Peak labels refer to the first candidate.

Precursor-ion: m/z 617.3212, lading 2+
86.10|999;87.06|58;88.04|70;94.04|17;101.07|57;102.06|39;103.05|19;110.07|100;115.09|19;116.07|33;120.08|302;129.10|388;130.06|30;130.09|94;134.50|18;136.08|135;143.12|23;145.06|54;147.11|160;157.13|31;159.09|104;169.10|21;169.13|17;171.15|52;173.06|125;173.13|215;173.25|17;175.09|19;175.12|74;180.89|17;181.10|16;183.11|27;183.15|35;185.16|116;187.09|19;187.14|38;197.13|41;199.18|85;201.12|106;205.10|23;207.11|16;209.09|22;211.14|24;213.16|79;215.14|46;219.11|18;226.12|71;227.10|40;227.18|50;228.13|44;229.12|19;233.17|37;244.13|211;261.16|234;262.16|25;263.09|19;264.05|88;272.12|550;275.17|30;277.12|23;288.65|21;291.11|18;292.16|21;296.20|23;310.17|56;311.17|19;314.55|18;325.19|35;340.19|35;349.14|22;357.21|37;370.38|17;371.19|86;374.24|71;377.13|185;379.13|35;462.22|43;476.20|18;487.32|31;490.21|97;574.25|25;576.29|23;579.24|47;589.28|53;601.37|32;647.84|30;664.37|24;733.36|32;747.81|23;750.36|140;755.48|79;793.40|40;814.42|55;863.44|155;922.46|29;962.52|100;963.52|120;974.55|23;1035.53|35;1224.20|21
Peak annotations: y1+ = 147.11 | y2+ = 261.16 | y3+ = 374.24 | y4+ = 487.32 | y5+ = 601.37 | y6+ = 750.36 | y7+ = 863.44 | y8+ = 962.52 | b2+ = 173.06 | b3+ = 272.12 | b4+ = 371.19 | y1-H2O+ = 129.10 | y1-NH3+ = 130.09 | y3-NH3+ = 357.21 | a1+ = 88.04 | a2+ = 145.06 | a3+ = 244.13 | int VL-CO = 185.16 | int LI-CO = 199.18 | int VL = 213.16 | int LI = 227.18 | int NL = 228.13 | int LC(+45.99) = 263.09 | int C(+45.99)N = 264.05 | int LC(+45.99)N = 377.13 | int VLC(+45.99)N = 476.20 | int LC(+45.99)NL = 490.21 | immonium L/I = 86.10 | immonium N = 87.06 | y8+ 13C = 963.52
Putative peptide: DGVVLC(+45.99)NLINK (99%)
Mods: methylthio (MMTS) blocking on C6; Precursor mass error: +1.7 ppm; Matched intensity: 60%; Backbone bonds with an ion: 9 of 10; Organism: Diaphorina citri

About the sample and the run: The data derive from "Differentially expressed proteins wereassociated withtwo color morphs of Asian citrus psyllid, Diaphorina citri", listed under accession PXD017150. Species of origin: Diaphorina citri. Digestion enzyme: trypsin. The measurements were made on Q Exactive.